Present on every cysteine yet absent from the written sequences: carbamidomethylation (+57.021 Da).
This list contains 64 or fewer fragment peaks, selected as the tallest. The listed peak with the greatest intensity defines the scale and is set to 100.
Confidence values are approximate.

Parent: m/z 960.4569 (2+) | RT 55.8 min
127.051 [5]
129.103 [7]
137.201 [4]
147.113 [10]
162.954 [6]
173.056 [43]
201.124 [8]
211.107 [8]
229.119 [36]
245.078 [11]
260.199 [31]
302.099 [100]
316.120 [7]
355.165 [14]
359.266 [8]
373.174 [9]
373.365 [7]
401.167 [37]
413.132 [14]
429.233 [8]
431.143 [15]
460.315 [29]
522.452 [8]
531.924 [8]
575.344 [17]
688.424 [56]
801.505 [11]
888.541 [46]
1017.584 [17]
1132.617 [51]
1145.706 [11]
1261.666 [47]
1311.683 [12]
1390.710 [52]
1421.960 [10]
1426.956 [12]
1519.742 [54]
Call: GDEVEEEDESILDTVIK (secure)
Precursor mass error: +5.1 ppm
Order not fixed by the main ion series: G1-D2
Annotated peaks:
147.11 → y1 +K
260.20 → y2 +I
359.27 → y3 +V
460.32 → y4 +T
575.34 → y5 +D
688.42 → y6 +L
801.51 → y7 +I
888.54 → y8 +S
1017.58 → y9 +E
1132.62 → y10 +D
1261.67 → y11 +E
1390.71 → y12 +E
1519.74 → y13 +E
173.06 → b2 +GD
302.10 → b3 +E
401.17 → b4 +V
129.10 → y1-H2O
373.17 → a4
201.12 → SI internal
211.11 → EV-H2O internal
229.12 → EV internal
245.08 → DE internal
429.23 → SILD internal

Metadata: Sampled organism(s): Homo sapiens. Fragmentation mode: HCD.